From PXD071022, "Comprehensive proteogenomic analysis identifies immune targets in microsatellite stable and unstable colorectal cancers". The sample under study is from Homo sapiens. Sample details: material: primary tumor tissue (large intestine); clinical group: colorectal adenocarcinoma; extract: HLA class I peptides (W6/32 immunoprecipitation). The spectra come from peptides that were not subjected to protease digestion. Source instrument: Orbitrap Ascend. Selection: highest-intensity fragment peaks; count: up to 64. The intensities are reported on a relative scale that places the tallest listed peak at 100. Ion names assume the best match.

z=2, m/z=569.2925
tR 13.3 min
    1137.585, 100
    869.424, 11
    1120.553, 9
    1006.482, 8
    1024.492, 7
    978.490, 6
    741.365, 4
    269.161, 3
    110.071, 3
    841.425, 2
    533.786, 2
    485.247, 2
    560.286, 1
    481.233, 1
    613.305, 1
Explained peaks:
269.16 → y2 +HL
485.25 → b4
613.31 → b5 +Q
741.37 → b6 +Q
869.42 → b7 +Q
1006.48 → b8 +H
841.43 → a7
978.49 → a8
560.29 → precursor-H2O 2+
110.07 → imm(H)
Leading candidate: REAQQQQHL (confidence 99%)
Chemical formula: C46H76N18O16; Mass error: +1.6 ppm; Intensity explained: 25%; Cleavages seen: 5 of 8; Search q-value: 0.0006; Protein match: CREB-binding protein (CREBBP, Q92793); Location: 1964-1972; Protein's organism: Homo sapiens